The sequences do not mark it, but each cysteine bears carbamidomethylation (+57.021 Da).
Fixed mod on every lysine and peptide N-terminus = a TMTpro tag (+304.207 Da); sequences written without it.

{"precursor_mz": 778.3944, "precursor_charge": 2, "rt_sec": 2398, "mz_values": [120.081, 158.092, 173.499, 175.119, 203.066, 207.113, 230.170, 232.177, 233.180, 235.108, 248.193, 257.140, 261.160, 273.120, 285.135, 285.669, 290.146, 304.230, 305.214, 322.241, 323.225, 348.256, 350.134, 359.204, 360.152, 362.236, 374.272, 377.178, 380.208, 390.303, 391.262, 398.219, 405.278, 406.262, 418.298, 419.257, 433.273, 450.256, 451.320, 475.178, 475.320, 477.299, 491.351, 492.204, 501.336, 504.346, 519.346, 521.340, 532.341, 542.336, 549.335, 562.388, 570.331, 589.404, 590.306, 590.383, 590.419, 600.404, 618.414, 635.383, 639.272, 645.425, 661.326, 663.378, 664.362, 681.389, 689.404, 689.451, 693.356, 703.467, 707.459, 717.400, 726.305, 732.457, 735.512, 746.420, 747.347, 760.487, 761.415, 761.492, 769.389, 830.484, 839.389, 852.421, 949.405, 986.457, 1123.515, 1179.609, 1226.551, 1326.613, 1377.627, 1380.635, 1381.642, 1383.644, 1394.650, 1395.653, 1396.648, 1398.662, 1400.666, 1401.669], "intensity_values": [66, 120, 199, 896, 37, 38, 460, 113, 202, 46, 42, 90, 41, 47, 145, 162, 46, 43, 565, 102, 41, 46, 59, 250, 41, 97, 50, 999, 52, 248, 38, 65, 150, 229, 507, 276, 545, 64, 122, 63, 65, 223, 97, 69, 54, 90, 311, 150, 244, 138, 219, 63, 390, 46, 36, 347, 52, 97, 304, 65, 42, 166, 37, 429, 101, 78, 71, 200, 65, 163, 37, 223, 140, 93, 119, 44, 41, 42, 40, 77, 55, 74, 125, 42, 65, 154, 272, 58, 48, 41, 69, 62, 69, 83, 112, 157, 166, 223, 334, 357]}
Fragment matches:
immonium F 120.081
y1-NH3 158.092
y1 175.119
y2-NH3 273.120
y2 290.146
whole tag 305.214
int(SFD) 350.134
y3-NH3 360.152
y3 377.178
int(HFI) 398.219
a1 405.278
b1 433.273
b5-H2O++ 450.256
y4-NH3 475.178
y4 492.204
a2 542.336
b2 570.331
b7++ 590.306
y5 639.272
a3 689.404
b3 717.400
y6 726.305
precursor-H2O++ 769.389
b4 830.484
y7 839.389
y8 986.457
y9 1123.515
b7 1179.609
Likeliest peptide: QHFISFDSDR (secure)
Modifications: only the fixed ones
Molecular formula: C63[13C]7H103N17[15N]2O21
Calculated monoisotopic mass: 1554.7751 Da
Explained intensity: 37%
Backbone bonds with an ion: 9 of 9
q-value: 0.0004
Taxon: Rattus norvegicus

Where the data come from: Origin (species): Rattus norvegicus. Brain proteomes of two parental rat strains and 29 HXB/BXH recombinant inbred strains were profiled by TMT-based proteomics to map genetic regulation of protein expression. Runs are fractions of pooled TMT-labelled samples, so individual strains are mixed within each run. The sample: material: whole brain. Digestion: trypsin. How were the spectra acquired? On Orbitrap Fusion, using HCD.